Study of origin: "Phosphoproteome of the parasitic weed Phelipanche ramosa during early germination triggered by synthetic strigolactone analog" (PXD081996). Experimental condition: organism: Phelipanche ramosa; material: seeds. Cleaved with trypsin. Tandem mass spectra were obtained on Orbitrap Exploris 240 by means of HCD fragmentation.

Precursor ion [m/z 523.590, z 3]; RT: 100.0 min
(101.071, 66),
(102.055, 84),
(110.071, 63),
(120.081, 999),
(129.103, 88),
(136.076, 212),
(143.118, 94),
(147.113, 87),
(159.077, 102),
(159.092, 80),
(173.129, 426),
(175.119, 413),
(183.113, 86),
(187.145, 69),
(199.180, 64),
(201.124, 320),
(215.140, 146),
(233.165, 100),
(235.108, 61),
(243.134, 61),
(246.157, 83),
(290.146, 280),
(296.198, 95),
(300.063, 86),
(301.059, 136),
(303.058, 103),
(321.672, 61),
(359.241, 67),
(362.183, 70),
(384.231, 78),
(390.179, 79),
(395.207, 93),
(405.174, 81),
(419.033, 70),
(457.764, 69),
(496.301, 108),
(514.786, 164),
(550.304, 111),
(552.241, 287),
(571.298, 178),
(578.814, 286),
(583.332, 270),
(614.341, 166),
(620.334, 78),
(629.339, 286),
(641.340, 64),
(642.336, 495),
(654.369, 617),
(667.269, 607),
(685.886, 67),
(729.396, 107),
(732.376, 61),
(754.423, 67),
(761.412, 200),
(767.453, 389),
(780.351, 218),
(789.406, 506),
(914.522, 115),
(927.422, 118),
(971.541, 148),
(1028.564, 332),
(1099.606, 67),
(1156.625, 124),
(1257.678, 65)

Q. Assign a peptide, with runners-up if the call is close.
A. RPPGYAFIDFDDR
Estimated probability: 99%
Close rivals: none close

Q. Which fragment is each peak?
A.
| m/z | ion |
|---|---|
| 175.119 | y(1) |
| 290.146 | y(2) |
| 405.174 | y(3) |
| 552.241 | y(4) |
| 667.269 | y(5) |
| 780.351 | y(6) |
| 927.422 | y(7) |
| 571.298 | b(5) |
| 642.336 | b(6) |
| 321.672 | b(6)^2 |
| 789.406 | b(7) |
| 395.207 | b(7)^2 |
| 614.341 | a(6) |
| 761.412 | a(7) |
| 120.081 | F immonium |
| 136.076 | Y immonium |

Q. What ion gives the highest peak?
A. m/z 120.081 = F immonium; the immonium ion of phenylalanine.

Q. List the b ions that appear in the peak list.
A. b5, b6 and b7.

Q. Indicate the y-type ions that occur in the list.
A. y1, y2, y3, y4, y5, y6 and y7.

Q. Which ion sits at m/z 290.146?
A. The identity of the m/z 290.146 peak is y(2): the last 2 residues (DR), charge 1+.